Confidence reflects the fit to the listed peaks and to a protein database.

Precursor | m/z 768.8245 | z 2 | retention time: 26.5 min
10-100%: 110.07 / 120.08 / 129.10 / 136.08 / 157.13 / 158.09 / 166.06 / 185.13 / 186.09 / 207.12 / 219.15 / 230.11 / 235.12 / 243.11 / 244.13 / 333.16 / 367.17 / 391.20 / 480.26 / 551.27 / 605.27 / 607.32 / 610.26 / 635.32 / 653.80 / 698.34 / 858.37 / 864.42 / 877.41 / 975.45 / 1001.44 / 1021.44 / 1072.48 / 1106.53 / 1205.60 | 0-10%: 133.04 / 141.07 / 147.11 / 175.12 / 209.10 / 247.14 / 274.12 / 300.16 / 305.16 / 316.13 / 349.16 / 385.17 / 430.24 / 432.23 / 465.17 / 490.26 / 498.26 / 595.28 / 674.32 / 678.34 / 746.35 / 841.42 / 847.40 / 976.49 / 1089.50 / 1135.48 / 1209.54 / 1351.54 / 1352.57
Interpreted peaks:
110.07,H immonium
120.08,F immonium
129.10,y1-H2O
133.04,C(cam) immonium
136.08,Y immonium
147.11,y1
244.13,y2
391.20,y3
490.26,y4
605.27,y10(2+)
653.80,y11(2+)
1001.44,y8
1072.48,y9
1209.54,y10
Proposed sequence: DDPHAC[+57.0215]YSTVFD[-18.0106]K (prob. 90%)
PTMs: carbamidomethylation on C6 and dehydration on D12; Elemental formula: C67H93N17O23S; Share of listed intensity explained: 30%; Bond coverage: 8 of 12; Source protein: Albumin (ALB, P02769); Residues: 387-399; Observed mass: 1535.634 Da

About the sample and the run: Organism of origin: Homo sapiens. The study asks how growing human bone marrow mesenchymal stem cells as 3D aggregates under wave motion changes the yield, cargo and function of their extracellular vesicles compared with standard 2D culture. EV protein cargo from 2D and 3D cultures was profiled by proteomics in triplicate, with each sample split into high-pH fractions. Sample details: strain: primary bone marrow mesenchymal stem cells; material: extracellular vesicles from conditioned medium; treatment: 3D dynamic aggregate culture; medium: alpha-MEM with 10% EV-depleted fetal bovine serum; extract: PEG precipitation, S-trap digest, high pH reversed-phase fractionation. Digest: trypsin. MS/MS acquired on Q Exactive HF.